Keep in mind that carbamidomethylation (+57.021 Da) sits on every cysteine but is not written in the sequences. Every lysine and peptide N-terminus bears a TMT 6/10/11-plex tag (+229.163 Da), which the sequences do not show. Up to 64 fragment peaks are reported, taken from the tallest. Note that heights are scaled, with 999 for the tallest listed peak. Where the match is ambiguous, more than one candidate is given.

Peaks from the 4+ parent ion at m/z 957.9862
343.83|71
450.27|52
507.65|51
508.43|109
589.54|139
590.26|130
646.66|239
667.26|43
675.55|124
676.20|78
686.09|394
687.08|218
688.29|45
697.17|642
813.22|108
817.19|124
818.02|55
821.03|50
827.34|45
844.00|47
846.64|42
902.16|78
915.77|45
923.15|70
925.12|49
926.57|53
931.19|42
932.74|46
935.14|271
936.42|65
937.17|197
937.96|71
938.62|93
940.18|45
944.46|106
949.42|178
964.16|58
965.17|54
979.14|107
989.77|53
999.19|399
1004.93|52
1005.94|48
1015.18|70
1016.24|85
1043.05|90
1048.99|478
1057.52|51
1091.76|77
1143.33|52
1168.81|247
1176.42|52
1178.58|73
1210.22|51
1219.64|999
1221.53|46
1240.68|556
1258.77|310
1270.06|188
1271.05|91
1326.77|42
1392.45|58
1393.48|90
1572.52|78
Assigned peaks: {"686.09": "y6", "817.19": "y7 +M", "964.16": "y8 +F", "675.55": "y12^2", "979.14": "y18^2", "813.22": "y22^3", "1270.06": "y23^2 +T", "938.62": "y25^3 +YL", "902.16": "b6", "508.43": "b7^2 +I", "1178.58": "b8 +Y", "1392.45": "b10 +LT", "937.17": "b14^2", "1091.76": "b17^2 +PPD", "687.08": "y6 13C", "818.02": "y7 13C"}
Best hit: LEATEEIYLTPVQRPPDPAEPTSTFMPPTESR 90%
Modifications: only the fixed ones; Intensity explained: 24%; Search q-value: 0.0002; Precursor neutral mass: 3827.916 Da; Order taken from the database: L1-E6, P11-R14, P15-D17, P18-E20, P21-T24, P27-R32

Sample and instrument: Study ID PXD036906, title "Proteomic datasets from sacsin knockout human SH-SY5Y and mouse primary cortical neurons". The biological material was derived from Mus musculus. Digestion was done with trypsin. The experiment used CID for fragmentation. Fragment m/z values are accurate only to about 0.5.